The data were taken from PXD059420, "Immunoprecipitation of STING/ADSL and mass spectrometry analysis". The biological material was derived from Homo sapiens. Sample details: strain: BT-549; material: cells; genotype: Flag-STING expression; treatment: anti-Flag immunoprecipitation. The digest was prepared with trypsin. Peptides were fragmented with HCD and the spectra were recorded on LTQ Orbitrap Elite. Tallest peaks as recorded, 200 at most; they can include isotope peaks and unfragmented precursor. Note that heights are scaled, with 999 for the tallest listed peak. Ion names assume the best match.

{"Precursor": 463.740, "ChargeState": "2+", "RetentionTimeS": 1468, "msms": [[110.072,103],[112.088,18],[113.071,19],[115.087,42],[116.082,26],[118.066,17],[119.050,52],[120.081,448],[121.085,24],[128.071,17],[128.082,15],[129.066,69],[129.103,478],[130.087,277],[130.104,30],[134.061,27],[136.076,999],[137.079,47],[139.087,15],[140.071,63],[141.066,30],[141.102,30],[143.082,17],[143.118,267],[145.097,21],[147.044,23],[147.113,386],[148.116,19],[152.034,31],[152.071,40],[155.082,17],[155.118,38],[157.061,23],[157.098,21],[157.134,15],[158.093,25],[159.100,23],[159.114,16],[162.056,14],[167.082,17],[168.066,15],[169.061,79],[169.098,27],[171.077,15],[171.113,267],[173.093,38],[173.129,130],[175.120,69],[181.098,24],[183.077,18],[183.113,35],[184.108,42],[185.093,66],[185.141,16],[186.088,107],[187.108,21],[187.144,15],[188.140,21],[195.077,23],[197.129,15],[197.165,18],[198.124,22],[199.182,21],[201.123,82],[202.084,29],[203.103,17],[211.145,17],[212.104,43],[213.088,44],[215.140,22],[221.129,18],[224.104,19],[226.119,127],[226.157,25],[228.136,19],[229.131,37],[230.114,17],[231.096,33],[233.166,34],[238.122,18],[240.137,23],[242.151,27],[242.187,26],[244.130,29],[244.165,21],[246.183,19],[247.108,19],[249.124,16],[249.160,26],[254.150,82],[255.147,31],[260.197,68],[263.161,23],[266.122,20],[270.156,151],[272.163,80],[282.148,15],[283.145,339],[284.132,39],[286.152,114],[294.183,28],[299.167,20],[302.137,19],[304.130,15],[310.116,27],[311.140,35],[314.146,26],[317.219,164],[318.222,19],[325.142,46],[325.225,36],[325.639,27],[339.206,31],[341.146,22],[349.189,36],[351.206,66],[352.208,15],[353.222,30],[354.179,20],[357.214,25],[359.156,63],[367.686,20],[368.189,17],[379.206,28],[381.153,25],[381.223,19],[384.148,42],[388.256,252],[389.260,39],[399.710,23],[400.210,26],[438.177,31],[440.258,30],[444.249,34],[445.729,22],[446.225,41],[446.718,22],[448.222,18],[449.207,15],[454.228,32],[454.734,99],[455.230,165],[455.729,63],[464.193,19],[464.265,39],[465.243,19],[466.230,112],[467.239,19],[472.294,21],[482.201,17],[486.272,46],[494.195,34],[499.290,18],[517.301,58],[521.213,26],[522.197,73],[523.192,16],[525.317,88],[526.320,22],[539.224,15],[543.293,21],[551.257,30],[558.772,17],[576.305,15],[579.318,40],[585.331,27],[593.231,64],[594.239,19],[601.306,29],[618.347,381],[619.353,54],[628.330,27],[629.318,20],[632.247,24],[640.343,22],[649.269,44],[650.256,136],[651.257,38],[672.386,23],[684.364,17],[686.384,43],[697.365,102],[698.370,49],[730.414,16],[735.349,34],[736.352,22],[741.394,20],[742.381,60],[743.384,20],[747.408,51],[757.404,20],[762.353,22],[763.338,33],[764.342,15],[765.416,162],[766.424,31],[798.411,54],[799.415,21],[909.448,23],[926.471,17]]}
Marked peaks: y1 +K 147.11, y2 +I 260.20, y3 +G 317.22, y4 +A 388.26, y5 +H 525.32, y5++ 263.16, y6 +D 640.34, y7 +G 697.37, y7++ 349.19, y8 +T 798.41, y8++ 399.71, b2 +QT 230.11, b5 +GDH 539.22, y1-H2O 129.10, y1-NH3 130.09, y2-H2O 242.19, b2-H2O 212.10, b2-NH3 213.09, b4-H2O 384.15, b5-H2O 521.21, b5-NH3 522.20, b6-NH3 593.23, b7-H2O 649.27, b7-NH3 650.26, b7-H2O++ 325.14, b8-H2O 762.35, b8-NH3 763.34, p-H2O++ 454.73, p-NH3++ 455.23, p 926.47, int AGI 242.15, int GDH 310.12, int GDHA 381.15, imm(H) 110.07, y1-H2O 13C 130.10, y1 13C 148.12, y3 13C 318.22, y4 13C 389.26, p-NH3++ 13C 455.73, y5 13C 526.32, b6-NH3 13C 594.24, b7-NH3 13C 651.26, y7 13C 698.37, b8-NH3 13C 764.34, y8 13C 799.42
Assignment: QTGDHAGIK
Confidence in the match: 0.99
Modifications: none; Elemental formula: C38H63N13O14; Share of listed intensity explained: 31%; Backbone bonds with an ion: 8 of 8; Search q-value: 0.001; Source protein: Stimulator of interferon genes protein (STING1, Q86WV6); Species: Homo sapiens; Termini: one end was not made by the enzyme; Stretches of unproven order: none